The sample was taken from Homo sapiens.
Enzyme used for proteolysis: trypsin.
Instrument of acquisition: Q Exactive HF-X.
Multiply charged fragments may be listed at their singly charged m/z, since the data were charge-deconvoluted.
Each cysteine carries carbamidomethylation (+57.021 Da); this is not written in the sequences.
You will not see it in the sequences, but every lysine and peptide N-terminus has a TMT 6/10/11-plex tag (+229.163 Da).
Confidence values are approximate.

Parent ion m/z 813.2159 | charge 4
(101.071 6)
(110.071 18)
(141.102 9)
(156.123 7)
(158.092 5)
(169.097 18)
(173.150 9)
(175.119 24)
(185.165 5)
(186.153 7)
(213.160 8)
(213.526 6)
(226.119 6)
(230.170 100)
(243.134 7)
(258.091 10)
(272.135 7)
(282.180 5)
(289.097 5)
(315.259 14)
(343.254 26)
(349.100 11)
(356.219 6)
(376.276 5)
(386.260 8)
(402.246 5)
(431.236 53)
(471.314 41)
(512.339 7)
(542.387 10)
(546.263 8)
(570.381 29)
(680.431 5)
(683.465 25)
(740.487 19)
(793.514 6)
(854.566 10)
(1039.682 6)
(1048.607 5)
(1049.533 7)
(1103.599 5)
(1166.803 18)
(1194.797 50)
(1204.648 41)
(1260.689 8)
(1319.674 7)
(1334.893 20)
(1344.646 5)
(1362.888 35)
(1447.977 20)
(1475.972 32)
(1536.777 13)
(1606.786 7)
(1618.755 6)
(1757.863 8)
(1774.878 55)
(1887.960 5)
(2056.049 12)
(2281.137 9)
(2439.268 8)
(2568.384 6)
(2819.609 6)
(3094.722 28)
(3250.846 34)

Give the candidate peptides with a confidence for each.
LQVLGPKPALPAGTEDTAKEDAANR, 99%

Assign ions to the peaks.
imm Q 101.071
int. PA-28 141.102
y1-17 158.092
int. PA 169.097
y1 175.119
int. VL-28 185.165
int. VL 213.160
int. PAG 226.119
whole tag 230.170
y2-17 272.135
int. PAL 282.180
a1 315.259
b1 343.254
y4 431.236
b2 471.314
int. GPK 512.339
a3 542.387
y5 546.263
b3 570.381
b4 683.465
b5 740.487
y8 1103.599
a7 1166.803
b7 1194.797
y9 1204.648
y10 1319.674
a9 1334.893
b9 1362.888
a10 1447.977
b10 1475.972
y13 1606.786
y15-17 1757.863
y15 1774.878
y16 1887.960
y18 2056.049
b21 2819.609

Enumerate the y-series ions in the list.
y1, y4, y5, y8, y9, y10, y13, y15, y16 and y18.

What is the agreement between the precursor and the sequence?
The calculated m/z is 813.2157, so the error is +0.2 ppm.

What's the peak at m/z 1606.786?
mz=1606.786; ion=y13; description=the last 13 residues (GTEDTAKEDAANR), charge 1+

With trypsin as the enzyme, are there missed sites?
1, on the C-terminal side of K19.